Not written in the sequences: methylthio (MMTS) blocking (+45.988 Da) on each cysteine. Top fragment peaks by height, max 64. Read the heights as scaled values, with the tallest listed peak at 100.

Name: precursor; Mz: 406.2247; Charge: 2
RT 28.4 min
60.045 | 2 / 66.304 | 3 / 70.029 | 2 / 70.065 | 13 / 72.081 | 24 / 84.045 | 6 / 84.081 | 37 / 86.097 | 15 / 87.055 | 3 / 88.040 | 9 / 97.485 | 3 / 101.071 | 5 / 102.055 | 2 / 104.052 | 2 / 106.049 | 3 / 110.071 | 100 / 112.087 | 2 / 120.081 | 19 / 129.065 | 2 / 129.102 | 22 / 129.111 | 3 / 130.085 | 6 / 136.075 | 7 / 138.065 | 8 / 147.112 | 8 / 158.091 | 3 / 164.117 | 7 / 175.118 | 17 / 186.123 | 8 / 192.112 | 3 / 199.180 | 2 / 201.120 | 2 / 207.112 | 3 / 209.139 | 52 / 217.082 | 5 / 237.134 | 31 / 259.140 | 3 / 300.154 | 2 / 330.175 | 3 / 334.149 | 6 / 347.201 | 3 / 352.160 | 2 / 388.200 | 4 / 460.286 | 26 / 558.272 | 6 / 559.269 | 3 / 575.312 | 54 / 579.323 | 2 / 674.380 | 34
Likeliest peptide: HVDIATR
Confidence in the match: 99%
Alternative assignments: n/a
Theoretical neutral mass: 810.4348 Da
Intensity explained: 66%
Bonds covered: 5 of 6
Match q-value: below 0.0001
Taxon: Saccharomyces cerevisiae
Stretches of unproven order: A5-T6
Peak annotations: 110.071 [imm(H)]; 575.312 [y5]; 209.139 [a2]; 674.380 [y6]; 237.134 [b2]; 460.286 [y4]; 72.081 [imm(V)]; 175.118 [y1]; 86.097 [imm(L/I)]; 88.040 [imm(D)]; 334.149 [b3-H2O]; 347.201 [y3]; 259.140 [y2-NH3]; 330.175 [y3-NH3]; 129.111 [imm(R)]; 158.091 [y1-NH3]; 352.160 [b3]; 112.087 [imm(R-NH3)]; 300.154 [DIA internal]

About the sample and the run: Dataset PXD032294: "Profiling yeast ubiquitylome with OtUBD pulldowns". organism=Saccharomyces cerevisiae. Sample conditions: material: whole cell lysate, affinity pulldown eluate; medium: YPD; time: mid-exponential phase. Digestion of the proteins employed trypsin. The data come from Q Exactive.